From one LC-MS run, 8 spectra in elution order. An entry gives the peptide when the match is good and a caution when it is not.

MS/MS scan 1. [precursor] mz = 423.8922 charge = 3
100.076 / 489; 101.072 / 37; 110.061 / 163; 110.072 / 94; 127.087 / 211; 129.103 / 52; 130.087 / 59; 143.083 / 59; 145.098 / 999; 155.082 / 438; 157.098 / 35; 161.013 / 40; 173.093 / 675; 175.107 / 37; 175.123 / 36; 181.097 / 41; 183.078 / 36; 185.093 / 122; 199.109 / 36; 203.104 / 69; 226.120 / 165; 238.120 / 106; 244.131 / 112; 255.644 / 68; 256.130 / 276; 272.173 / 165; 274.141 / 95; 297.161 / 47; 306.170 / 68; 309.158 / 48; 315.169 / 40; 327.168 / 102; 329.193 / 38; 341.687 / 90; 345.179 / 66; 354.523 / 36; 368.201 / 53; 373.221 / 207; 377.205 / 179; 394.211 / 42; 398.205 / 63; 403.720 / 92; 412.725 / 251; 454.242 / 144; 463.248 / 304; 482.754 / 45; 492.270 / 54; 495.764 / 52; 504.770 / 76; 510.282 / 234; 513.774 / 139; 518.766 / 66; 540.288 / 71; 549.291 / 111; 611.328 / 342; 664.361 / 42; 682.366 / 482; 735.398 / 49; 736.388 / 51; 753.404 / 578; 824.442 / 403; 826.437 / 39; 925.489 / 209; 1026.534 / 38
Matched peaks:
ion	m/z
imm(Q)	101.072
y1-H2O	129.103
y1-NH3	130.087
b3^2	173.093
b2-H2O	226.120
b2	244.131
b5-H2O^2	306.170
b5^2	315.169
b3-H2O	327.168
b3	345.179
y7^2	463.248
y8-H2O^2	504.770
y8^2	513.774
b5-H2O	611.328
y7	925.489
y8	1026.534
Peptide call: KDTQRIYAM[Oxidation]K, probability 55%

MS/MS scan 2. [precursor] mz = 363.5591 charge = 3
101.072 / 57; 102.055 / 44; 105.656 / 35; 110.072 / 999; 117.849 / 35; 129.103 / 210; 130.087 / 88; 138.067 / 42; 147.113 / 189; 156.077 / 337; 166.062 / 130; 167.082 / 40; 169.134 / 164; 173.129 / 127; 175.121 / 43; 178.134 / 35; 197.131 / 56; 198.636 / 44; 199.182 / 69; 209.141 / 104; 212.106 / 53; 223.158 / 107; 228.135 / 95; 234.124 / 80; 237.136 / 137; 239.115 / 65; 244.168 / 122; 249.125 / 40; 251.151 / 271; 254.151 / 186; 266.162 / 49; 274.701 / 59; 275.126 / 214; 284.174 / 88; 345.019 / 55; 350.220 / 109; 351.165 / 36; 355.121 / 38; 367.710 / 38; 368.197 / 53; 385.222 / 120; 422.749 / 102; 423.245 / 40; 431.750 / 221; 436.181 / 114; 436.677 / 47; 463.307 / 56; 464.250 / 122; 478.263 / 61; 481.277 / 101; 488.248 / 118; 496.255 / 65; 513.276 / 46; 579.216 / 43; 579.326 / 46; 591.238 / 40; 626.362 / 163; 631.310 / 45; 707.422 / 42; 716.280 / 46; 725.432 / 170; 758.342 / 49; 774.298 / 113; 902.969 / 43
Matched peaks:
ion	m/z
imm(Q)	101.072
imm(H)	110.072
y1-H2O	129.103
y1-NH3	130.087
y1	147.113
a2	199.182
y2-H2O	266.162
y2	284.174
int LHV	350.220
y3-NH3	368.197
y3	385.222
y7-H2O^2	422.749
y7^2	431.750
b4	463.307
y4-NH3	496.255
y4	513.276
y5	626.362
y6-H2O	707.422
y6	725.432
Peptide call: ILHVLQTHK, probability 99%

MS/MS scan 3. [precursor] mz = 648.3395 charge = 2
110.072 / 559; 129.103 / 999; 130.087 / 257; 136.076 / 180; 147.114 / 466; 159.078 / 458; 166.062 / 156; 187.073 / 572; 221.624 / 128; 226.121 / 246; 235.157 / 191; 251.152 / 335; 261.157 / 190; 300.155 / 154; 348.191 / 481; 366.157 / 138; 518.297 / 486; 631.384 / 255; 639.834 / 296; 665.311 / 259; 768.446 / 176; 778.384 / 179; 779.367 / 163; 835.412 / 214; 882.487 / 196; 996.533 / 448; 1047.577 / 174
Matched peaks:
ion	m/z
imm(H)	110.072
y1-H2O	129.103
y1-NH3	130.087
y1	147.114
a2	159.078
b2	187.073
int HL	251.152
y2	261.157
b3	300.155
y3	348.191
int NNH	366.157
y5	518.297
y6	631.384
p-NH3^2	639.834
b6	665.311
y7	768.446
b7	778.384
b8	835.412
y8	882.487
y9	996.533
Peptide call: DALNNHLGISNK, probability 99%

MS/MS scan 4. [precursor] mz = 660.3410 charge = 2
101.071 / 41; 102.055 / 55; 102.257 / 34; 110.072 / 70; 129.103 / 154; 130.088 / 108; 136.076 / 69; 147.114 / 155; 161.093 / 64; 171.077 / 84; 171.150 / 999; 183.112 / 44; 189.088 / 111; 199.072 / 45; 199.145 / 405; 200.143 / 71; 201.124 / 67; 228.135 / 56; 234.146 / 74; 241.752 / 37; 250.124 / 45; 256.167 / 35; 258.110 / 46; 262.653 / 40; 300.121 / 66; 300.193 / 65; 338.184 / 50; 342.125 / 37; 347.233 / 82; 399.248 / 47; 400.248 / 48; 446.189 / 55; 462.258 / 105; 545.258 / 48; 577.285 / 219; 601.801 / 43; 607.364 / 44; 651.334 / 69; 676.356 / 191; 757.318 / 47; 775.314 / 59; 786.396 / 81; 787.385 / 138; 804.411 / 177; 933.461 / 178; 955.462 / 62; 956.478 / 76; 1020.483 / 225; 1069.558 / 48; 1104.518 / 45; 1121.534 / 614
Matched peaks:
ion	m/z
imm(Q)	101.071
imm(E)	102.055
y1-H2O	129.103
y1-NH3	130.088
y1	147.114
int TS-CO	161.093
int TS-H2O	171.077
a2	171.150
int VT-H2O	183.112
int TS	189.088
b2	199.145
int VT	201.124
int QV	228.135
y2	234.146
int EQ	258.110
b3	300.193
y3	347.233
int TSEQ	446.189
y4	462.258
y5	577.285
y11-H2O^2	601.801
p-H2O^2	651.334
y6	676.356
y7-H2O	786.396
y7-NH3	787.385
y7	804.411
y8	933.461
y9	1020.483
y10-NH3	1104.518
y10	1121.534
Peptide call: VVTSEQVDDLSK, probability 99%

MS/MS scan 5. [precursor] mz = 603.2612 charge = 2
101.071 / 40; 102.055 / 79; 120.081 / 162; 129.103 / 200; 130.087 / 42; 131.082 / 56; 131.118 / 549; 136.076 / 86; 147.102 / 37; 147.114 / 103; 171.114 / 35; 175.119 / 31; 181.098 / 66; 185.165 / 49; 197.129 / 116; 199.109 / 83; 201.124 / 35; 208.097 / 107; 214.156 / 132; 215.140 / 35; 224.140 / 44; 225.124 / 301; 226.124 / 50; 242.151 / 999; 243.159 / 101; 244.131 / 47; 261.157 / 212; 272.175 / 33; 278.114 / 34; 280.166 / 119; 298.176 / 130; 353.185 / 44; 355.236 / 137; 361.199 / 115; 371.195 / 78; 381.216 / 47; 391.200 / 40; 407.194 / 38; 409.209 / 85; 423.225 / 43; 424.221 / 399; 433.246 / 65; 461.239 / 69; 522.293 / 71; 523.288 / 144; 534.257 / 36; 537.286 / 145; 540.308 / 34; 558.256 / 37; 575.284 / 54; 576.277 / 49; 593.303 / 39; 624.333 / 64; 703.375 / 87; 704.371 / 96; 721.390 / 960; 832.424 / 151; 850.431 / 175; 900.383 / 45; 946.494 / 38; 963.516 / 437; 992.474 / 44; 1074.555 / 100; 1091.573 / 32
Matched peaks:
ion	m/z
imm(E)	102.055
imm(F)	120.081
y1-H2O	129.103
y1-NH3	130.087
a2	131.082
imm(Y)	136.076
y1	147.114
y7	900.383
Peptide call: SAFSNMEEYK, probability 60%

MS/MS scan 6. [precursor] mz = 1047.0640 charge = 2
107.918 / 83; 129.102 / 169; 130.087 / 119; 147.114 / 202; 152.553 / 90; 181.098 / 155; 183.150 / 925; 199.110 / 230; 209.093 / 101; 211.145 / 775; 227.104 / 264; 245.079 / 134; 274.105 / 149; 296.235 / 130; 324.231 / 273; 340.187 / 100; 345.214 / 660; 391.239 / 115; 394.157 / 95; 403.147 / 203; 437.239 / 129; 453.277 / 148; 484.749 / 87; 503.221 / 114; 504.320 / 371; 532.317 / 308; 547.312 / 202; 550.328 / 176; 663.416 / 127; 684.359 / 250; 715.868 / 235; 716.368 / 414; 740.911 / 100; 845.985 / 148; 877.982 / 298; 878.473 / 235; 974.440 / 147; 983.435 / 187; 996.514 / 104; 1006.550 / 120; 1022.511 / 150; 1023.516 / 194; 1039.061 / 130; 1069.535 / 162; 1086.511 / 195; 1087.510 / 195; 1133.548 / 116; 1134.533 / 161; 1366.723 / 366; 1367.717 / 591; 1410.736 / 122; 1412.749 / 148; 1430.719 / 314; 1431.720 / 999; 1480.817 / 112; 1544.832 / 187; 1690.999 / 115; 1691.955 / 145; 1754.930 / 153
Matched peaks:
ion	m/z
y1-H2O	129.102
y1-NH3	130.087
y1	147.114
a2	199.110
b2-H2O	209.093
b2	227.104
int IPI	324.231
b3	340.187
y3	345.214
b4	437.239
b5-H2O	532.317
b5	550.328
b6	663.416
y13^2	715.868
y10	1133.548
y13-CH4SO	1366.723
y13-CH4SO isotope	1367.717
y13	1430.719
Peptide call: EPIPIIPTVHYNM[Oxidation]GGIPTK, probability 90%

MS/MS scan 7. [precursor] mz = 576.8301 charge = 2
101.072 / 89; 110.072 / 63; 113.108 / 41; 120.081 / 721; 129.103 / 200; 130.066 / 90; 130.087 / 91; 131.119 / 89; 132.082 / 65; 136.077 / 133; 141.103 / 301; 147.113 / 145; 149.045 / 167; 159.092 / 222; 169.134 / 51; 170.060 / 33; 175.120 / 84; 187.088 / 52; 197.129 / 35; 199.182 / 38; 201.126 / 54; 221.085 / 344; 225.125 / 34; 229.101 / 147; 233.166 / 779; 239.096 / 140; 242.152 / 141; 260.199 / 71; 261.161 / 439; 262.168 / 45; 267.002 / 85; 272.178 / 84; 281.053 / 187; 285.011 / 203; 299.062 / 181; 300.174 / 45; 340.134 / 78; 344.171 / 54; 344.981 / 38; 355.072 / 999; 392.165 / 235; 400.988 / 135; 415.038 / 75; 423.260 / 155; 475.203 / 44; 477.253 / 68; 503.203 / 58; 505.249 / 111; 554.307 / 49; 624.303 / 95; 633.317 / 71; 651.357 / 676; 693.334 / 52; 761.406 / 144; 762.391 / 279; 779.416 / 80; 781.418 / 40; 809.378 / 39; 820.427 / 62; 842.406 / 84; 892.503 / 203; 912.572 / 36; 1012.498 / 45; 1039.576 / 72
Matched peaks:
ion	m/z
imm(Q)	101.072
imm(F)	120.081
y1-H2O	129.103
y1-NH3	130.087
imm(Y)	136.077
y1	147.113
a2	233.166
y2	260.199
b2	261.161
int PMY	392.165
y3	423.260
int PMYL	505.249
y4	554.307
y5	651.357
y6-NH3	762.391
y6	779.416
y7	892.503
y8	1039.576
Peptide call: LFIQPMYLK, probability 99%

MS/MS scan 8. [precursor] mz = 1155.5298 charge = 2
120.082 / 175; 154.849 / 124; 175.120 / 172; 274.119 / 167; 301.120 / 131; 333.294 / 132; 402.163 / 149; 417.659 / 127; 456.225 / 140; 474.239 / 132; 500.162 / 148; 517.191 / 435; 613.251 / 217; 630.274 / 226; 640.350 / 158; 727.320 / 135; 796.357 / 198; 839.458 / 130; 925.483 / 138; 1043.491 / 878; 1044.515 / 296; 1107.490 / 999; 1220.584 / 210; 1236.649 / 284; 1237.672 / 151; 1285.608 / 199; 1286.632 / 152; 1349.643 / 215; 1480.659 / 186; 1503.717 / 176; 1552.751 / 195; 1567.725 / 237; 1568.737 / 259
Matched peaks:
ion	m/z
y1	175.120
b4	402.163
b5-NH3	500.162
b5	517.191
b6-NH3	613.251
b6	630.274
y7	796.357
y10-CH4SO	1043.491
y10	1107.490
y11	1220.584
y12	1349.643
y13	1480.659
Peptide call: TDNADILSMEIPVDMM[Oxidation]QSAGR, probability 50% or TDNADILSMEIPVDM[Oxidation]MQSAGR, probability 40%

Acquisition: Species of origin: Saccharomyces cerevisiae. Conditions of this sample: material: mitochondria; genotype: wild type; method: Orbitrap Exploris 480, DDA positive mode. Proteolytic enzyme: trypsin. The method of fragmentation was HCD.